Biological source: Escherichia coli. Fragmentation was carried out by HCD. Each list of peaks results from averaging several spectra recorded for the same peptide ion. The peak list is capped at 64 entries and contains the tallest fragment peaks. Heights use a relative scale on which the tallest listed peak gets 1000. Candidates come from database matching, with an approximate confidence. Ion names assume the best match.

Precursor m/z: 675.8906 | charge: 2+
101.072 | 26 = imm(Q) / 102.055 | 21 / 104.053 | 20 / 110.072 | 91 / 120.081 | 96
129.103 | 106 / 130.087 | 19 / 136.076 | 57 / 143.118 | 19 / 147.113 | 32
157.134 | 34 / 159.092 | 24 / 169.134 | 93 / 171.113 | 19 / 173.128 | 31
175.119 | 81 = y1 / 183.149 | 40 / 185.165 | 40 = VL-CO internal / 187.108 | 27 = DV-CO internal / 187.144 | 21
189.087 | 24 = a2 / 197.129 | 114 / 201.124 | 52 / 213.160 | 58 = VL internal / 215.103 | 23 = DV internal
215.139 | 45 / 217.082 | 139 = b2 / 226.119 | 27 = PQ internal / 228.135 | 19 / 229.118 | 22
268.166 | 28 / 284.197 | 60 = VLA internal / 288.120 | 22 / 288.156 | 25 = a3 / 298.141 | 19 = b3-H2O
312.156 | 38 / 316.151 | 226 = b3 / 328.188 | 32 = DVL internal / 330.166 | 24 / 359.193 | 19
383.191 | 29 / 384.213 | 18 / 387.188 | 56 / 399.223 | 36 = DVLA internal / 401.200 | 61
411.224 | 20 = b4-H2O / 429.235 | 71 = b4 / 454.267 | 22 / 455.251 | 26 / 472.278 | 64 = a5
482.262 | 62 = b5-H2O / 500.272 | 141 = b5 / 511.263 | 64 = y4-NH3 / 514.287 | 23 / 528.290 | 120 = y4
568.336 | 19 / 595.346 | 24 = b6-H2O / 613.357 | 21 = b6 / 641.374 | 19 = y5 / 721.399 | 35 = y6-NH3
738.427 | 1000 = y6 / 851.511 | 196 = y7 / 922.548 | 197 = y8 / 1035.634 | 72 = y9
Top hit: TDVLALPLPQQR [99%]
Modified residues: none
Elemental formula: C60H103N17O18
Calculated monoisotopic mass: 1349.7667 Da
Explained intensity: 68%
Protein match: UDP-N-acetylglucosamine--N-acetylmuramyl-(pentapeptide) pyrophosphoryl-undecaprenol N-acetylglucosamine transferase (murG, P17443)
Location: 164-175
Order not shown by the fragments: T1-D2, P9-Q11